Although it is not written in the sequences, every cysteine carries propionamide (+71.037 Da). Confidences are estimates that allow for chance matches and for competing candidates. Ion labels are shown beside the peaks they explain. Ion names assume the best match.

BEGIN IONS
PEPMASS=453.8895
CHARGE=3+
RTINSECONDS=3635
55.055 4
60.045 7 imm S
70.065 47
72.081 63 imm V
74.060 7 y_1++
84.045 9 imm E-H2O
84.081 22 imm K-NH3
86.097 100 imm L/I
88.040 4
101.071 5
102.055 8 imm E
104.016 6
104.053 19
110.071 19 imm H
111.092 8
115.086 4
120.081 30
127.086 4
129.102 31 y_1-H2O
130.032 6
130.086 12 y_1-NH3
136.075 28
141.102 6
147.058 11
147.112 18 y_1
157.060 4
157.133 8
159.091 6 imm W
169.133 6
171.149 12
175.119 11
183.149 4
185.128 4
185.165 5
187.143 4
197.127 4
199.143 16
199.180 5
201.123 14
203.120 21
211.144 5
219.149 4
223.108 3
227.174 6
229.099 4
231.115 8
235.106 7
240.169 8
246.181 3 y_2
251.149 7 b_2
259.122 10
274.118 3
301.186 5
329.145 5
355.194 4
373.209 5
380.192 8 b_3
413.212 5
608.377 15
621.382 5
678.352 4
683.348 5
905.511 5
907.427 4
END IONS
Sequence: LHEICCSWVK (highly likely)
Formula: C60H94N16O16S2
Theoretical neutral mass: 1358.6475 Da
Precursor mass error: -0.6 ppm
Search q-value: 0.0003
From protein: Protein phosphatase 1E (PPM1E, Q8WY54)
Taxon: Homo sapiens
Observed mass: 1358.647 Da
Order not shown by the fragments: L1-H2, I4-W8

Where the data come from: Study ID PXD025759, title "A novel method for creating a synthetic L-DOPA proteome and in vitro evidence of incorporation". Sample origin: Homo sapiens. Sample details: strain: SH-SY5Y; material: cell lysate tryptic digest (pooled, untreated cells); treatment: none (unconverted control digest); dose: none. Digestion protease: trypsin. The data come from Q Exactive.